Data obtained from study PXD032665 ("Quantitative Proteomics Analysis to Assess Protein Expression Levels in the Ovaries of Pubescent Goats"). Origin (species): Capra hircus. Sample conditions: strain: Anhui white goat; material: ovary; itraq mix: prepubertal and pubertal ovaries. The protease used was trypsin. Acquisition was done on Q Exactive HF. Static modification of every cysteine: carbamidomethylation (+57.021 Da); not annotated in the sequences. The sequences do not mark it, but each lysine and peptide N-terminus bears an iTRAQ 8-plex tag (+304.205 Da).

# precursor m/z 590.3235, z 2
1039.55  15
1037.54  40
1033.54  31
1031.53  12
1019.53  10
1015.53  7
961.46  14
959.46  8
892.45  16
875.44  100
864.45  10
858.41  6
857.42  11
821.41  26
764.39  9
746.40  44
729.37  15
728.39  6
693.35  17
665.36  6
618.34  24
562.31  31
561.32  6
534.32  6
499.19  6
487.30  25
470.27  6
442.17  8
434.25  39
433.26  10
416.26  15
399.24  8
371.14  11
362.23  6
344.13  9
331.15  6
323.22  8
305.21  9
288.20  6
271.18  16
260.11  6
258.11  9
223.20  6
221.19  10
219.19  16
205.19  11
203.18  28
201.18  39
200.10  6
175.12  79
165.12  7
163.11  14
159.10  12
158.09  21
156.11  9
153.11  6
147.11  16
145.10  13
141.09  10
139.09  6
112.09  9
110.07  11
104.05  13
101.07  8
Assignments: {"y1 +R": 175.12, "y2 +L": 288.20, "y4 +GA": 416.26, "y5 +A": 487.30, "y6 +M": 618.34, "y7 +Q": 746.40, "b1 +E": 434.25, "b2 +Q": 562.31, "b3 +M": 693.35, "b4 +A": 764.39, "b5 +G": 821.41, "b6 +A": 892.45, "y1-17": 158.09, "y2-17": 271.18, "y4-17": 399.24, "y5-17": 470.27, "y7-17": 729.37, "b6-17": 875.44, "a2": 534.32, "a3": 665.36, "a6": 864.45, "AGA internal": 200.10, "QM internal": 260.11, "QMA internal": 331.15, "Imm-Q": 101.07, "Imm-M": 104.05, "Imm-R-17": 112.09}
Potential peptides:
- EQMAGALR (almost certain, 99%)
Formula: C42[13C]7H86N15[15N]O15S; Precursor error: -5.1 ppm; Intensity explained: 56%; Bonds covered: 7 of 7; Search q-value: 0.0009; Measured neutral mass: 1178.632 Da; Residues the ladder does not order: none